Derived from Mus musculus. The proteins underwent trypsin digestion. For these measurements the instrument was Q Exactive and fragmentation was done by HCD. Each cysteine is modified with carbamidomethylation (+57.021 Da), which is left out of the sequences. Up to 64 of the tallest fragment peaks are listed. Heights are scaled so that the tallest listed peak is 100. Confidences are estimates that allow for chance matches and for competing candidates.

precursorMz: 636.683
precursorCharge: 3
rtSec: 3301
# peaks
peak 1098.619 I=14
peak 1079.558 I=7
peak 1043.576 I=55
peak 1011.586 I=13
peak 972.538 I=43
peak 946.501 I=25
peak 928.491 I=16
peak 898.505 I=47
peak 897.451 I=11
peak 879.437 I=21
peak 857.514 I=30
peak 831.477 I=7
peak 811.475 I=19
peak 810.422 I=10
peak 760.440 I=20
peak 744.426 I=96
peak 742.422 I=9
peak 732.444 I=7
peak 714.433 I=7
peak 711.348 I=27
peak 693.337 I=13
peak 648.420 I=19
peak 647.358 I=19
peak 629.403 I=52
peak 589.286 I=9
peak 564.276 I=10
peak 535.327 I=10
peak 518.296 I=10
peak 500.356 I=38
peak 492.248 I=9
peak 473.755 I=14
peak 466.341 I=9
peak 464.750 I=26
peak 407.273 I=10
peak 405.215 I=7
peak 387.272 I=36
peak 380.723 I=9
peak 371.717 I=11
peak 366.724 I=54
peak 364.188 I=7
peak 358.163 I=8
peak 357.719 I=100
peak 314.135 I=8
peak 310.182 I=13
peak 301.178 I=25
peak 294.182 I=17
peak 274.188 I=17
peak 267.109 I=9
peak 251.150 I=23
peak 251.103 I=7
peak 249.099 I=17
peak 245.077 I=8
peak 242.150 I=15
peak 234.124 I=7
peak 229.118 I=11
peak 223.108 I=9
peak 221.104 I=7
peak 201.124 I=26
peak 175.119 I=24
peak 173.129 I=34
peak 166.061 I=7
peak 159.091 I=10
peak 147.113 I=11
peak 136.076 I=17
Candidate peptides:
1. LHPDTFVSLSYLQIFK, probability 99%
Modified residues: none; Elemental formula: C92H138N20O24; Monoisotopic mass: 1907.0193 Da; Bonds covered: 12 of 15; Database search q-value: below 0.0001; From protein: Immunoglobulin superfamily member 10 (Igsf10, Q3V1M1); Protein positions: 168-183; Observed mass: 1907.027 Da; Order not fixed by the main ion series: L1-H2, P3-T5
Fragment assignments: 147.113 = y1 +K; 294.182 = y2 +F; 407.273 = y3 +I; 535.327 = y4 +Q; 648.420 = y5 +L; 811.475 = y6 +Y; 898.505 = y7 +S; 1011.586 = y8 +L; 1098.619 = y9 +S; 251.150 = b2 +LH; 564.276 = b5 +PDT; 711.348 = b6 +F; 810.422 = b7 +V; 897.451 = b8 +S; 518.296 = y4-NH3; 693.337 = b6-H2O; 879.437 = b8-H2O; 1079.558 = b10-H2O; 314.135 = internal-PDT; 364.188 = internal-LSY; 405.215 = internal-YLQ; 492.248 = internal-SYLQ; 136.076 = imm(Y)